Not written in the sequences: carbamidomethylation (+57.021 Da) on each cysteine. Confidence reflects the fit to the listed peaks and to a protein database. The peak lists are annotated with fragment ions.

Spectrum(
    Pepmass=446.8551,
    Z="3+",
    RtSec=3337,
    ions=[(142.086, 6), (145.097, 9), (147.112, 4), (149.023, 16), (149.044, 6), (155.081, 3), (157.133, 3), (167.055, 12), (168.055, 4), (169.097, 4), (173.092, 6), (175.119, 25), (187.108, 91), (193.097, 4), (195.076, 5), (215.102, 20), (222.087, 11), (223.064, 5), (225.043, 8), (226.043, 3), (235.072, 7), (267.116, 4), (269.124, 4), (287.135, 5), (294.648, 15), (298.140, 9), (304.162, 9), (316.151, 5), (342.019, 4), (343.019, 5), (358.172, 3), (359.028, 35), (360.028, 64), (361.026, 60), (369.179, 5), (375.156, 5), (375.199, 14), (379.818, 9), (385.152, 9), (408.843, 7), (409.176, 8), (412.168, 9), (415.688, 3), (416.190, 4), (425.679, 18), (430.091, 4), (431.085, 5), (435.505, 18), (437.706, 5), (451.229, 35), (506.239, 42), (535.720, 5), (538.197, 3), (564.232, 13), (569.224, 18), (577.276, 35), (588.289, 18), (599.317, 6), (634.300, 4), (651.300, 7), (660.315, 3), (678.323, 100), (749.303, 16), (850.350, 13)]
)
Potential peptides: not identified

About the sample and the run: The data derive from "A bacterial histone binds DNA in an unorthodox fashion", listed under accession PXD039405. Sample details: organism: Bdellovibrio bacteriovorus; material: cells; extract: whole cell extract; method: Q Exactive, HCD, 120 min gradient. Digested with trypsin. Fragmentation was carried out by HCD.